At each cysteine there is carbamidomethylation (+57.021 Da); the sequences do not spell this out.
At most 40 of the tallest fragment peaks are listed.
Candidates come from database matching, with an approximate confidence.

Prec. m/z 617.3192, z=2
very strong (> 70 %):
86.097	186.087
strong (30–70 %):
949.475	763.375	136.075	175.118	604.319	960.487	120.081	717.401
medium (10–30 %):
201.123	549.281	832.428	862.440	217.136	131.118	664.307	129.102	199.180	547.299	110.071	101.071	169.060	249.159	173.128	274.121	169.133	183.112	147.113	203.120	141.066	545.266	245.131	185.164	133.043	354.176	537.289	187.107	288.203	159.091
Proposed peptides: {"ANVSVVDLTCR": "99%"}
Calculated monoisotopic mass: 1232.6183 Da; Explained intensity: 43%; Bonds covered: 7 of 10
Assigned peaks:
- L/I immonium, 86.097
- C(cam) immonium, 133.043
- b2-17, 169.060
- y1, 175.118
- b2, 186.087
- int(VS), 187.107
- b4-18, 354.176
- y4, 549.281
- y5, 664.307
- y6, 763.375
- y7, 862.440
- y8, 949.475

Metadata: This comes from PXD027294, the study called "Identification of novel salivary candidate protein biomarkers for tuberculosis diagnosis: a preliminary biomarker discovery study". Sample from Homo sapiens. The sample: material: saliva. Digestion: trypsin. Spectra were recorded on Q Exactive using HCD fragmentation.